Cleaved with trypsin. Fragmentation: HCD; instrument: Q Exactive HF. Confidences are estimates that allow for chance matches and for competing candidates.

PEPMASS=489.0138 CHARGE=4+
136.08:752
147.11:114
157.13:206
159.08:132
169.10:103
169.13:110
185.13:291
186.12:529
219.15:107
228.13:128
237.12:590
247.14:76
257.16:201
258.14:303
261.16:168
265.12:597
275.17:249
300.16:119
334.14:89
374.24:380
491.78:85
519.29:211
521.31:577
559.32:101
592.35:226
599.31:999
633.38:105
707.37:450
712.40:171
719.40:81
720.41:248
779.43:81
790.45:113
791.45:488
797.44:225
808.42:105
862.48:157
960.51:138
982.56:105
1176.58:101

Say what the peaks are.
y1 +K at 147.11, y2 +Q at 275.17, y3 +V at 374.24, y4 +F at 521.31, y4++ at 261.16, y5 +A at 592.35, y6 +N(+0.98) at 707.37, y7 +T at 808.42, b2 +GK at 186.12, b9 at 982.56, b9++ at 491.78, y2-H2O at 257.16, y2-NH3 at 258.14, b2-NH3 at 169.10, FV-CO internal at 219.15, VQ internal at 228.13, TY-CO internal at 237.12, FV internal at 247.14, TY internal at 265.12, N(+0.98)AF internal at 334.14, immonium Y at 136.08

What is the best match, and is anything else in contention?
GKPVKLEETYTN(+0.98)AFVQK
Confidence in the match: 0.99

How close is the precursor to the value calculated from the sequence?
The calculated value is m/z 489.0136, and the resulting error is +0.3 ppm.